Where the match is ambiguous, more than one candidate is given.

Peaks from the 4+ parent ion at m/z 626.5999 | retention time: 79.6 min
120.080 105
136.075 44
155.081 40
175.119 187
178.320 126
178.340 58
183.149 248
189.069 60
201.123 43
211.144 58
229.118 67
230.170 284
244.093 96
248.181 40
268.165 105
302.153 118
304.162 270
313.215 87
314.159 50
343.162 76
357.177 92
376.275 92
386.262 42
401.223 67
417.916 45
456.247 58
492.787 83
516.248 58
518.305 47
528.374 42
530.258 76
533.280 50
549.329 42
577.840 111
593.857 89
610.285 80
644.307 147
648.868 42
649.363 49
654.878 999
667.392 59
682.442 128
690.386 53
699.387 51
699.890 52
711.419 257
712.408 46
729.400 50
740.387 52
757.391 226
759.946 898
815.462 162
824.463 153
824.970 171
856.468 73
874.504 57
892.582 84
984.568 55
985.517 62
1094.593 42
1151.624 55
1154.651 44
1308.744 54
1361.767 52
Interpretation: MGLVDQLVEPLGPGLK[+229.1629]PPEER, 99%
Modified residues: a TMT 6/10/11-plex tag on K16
Calculated monoisotopic mass: 2502.3719 Da
Error: -0.6 ppm
Share of listed intensity explained: 77%
Bonds covered: 18 of 20
From protein: Trifunctional enzyme subunit alpha, mitochondrial (HADHA, P40939)
Position in protein: 215-235
Observed mass: 2502.370 Da
Residues the ladder does not order: M1-G2, P18-E19
Fragment ions: 155.081 is int(GP), 175.119 is y1+, 183.149 is int(PL-CO), 189.069 is b2+, 201.123 is int(VE-CO), 211.144 is int(PL), 229.118 is int(VE), 230.170 is tag ion, 244.093 is int(DQ), 268.165 is int(PLG), 302.153 is b3+, 304.162 is y2+, 314.159 is y5++, 343.162 is int(VDQ), 357.177 is int(DQL), 401.223 is b4+, 417.916 is y9+++, 456.247 is int(LVDQ), 492.787 is y6++, 516.248 is b5+, 528.374 is int(GLK[+229.1629]), 530.258 is y4+, 549.329 is y7++, 577.840 is y8++, 610.285 is y5-NH3+, 644.307 is b6+, 654.878 is y10++, 711.419 is y11++, 729.400 is a7+, 757.391 is b7+, 759.946 is y12++, 815.462 is y13-H2O++, 824.463 is y13++, 824.970 is y13++ M+1, 856.468 is b8+, 984.568 is y6+, 1308.744 is y10+

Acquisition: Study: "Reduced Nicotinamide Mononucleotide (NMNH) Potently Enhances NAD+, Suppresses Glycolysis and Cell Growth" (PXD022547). Sample species: Homo sapiens. Conditions of this sample: material: cultured cells. Peptides were produced with trypsin as the protease. Which instrument and fragmentation? Orbitrap Fusion Lumos and HCD.